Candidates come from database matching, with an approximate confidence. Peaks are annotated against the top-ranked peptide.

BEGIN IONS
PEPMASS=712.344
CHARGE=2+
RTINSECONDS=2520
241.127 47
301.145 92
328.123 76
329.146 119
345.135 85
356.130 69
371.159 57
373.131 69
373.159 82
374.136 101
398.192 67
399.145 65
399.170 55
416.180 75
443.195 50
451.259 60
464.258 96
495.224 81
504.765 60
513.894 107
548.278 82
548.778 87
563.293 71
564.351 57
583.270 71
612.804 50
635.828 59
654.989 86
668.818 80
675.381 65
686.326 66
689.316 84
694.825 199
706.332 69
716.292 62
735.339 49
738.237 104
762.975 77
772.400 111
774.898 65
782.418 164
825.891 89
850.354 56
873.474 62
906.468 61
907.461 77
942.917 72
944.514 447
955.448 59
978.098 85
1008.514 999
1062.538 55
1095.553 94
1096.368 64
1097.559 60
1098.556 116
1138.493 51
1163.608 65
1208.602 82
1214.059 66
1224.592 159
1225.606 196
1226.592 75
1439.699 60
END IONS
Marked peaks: 451.259 y3, 564.351 y4, 782.418 y6, 1008.514 y8, 504.765 y8^2, 1095.553 y9, 548.278 y9^2, 1224.592 y10, 612.804 y10^2, 329.146 b3, 416.180 b4, 944.514 y8-64, 399.145 b4-17, 495.224 b5-18, 301.145 a3, 548.778 y9^2 M+1, 1225.606 y10 M+1
Putative peptide: AQESPEAM[Oxidation]IYLR (0.95)
Matched intensity: 45%
Cleavages seen: 6 of 11
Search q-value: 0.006
Order taken from the database: A1-Q2, P5-E6, A7-M8, Y10-R12

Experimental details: The digestion used trypsin. Tandem mass spectra were obtained on timsTOF Pro.